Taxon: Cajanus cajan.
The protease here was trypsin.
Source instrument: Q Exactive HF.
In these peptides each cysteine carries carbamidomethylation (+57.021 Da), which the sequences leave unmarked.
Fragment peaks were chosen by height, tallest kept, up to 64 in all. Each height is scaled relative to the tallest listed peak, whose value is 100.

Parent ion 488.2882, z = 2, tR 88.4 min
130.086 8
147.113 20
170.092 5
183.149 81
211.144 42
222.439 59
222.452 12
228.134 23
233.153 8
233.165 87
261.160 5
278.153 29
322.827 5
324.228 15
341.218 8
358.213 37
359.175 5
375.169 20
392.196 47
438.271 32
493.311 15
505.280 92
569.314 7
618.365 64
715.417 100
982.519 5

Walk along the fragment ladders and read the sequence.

For the precursor at m/z 488.2882 in charge state 2+, the neutral mass is 974.562 Da.

Reading the y ions from the C-terminus, with water plus a proton (19.018) as the start:
y1 147.113: +128.095 = K
y2 278.153: +131.040 = M
y3 392.196: +114.043 = N
y4 505.280: +113.084 = L/I
y5 618.365: +113.085 = L/I
y6 715.417: +97.052 = P
Remaining mass between the last y ion and MH+: 260.15 = a gap consistent with F + L/I

Starting from a proton (1.007), the b series reads from the N-terminus:
b2 261.160: +260.153 = a gap consistent with F + L/I
b3 358.213: +97.053 = P

Together the steps give [gap 260.153]PLLNMK, with each open stretch written as its mass. Mass does not tell L from I, so L stands for either.

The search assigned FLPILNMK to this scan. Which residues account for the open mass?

260.153 = FL (calculated 260.152)
The whole peptide comes to 974.562 Da, against 974.562 measured.

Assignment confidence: 99%
Peaks accounted for:
- 130.086: y1-17
- 147.113: y1
- 183.149: internal LP-28
- 211.144: internal LP
- 228.134: internal LN
- 233.165: a2
- 261.160: b2
- 278.153: y2
- 324.228: internal LPI
- 341.218: internal ILN
- 358.213: b3
- 359.175: internal LNM
- 375.169: y3-17
- 392.196: y3
- 438.271: internal PILN
- 505.280: y4
- 569.314: internal PILNM
- 618.365: y5
- 715.417: y6